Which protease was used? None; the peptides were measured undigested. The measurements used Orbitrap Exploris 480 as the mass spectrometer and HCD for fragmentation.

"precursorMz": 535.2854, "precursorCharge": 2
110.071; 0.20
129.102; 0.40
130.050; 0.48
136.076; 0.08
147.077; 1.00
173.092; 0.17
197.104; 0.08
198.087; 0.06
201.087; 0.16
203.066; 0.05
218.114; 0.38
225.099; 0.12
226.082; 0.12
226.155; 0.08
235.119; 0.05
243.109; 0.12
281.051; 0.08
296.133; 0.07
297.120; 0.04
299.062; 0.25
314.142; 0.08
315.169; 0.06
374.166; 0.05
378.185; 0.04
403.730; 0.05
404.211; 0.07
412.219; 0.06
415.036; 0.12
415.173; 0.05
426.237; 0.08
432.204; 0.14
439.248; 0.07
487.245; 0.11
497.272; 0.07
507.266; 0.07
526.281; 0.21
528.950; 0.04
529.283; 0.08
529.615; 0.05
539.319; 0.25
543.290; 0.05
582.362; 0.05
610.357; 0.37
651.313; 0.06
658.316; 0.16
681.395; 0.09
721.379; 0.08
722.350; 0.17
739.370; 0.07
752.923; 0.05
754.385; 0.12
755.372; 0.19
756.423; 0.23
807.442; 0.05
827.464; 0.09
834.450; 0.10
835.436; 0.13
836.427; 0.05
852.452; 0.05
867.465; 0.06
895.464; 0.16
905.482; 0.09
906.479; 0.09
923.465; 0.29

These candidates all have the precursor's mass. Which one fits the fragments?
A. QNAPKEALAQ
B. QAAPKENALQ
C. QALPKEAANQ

Option A.

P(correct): 99%
Matched peaks:
147.077  y(1)
218.114  y(2)
756.423  y(7)
827.464  y(8)
243.109  b(2)
314.142  b(3)
739.370  b(7)
852.452  b(8)
130.050  y(1)-NH3
201.087  y(2)-NH3
225.099  b(2)-H2O
226.082  b(2)-NH3
296.133  b(3)-H2O
297.120  b(3)-NH3
651.313  b(6)-NH3
722.350  b(7)-NH3
834.450  b(8)-H2O
835.436  b(8)-NH3
905.482  b(9)-H2O
906.479  b(9)-NH3
526.281  p-H2O^2
226.155  int PK
426.237  int APKE
539.319  int PKEAL
610.357  int PKEALA
Probably mixed in: SDLARDPPAQ (2+), giving b(2) 203.066, y(3) 315.169, y(4) 412.219, b(5) 543.290, b(6) 658.316, y(7) 754.385, b(7) 755.372, y(8) 867.465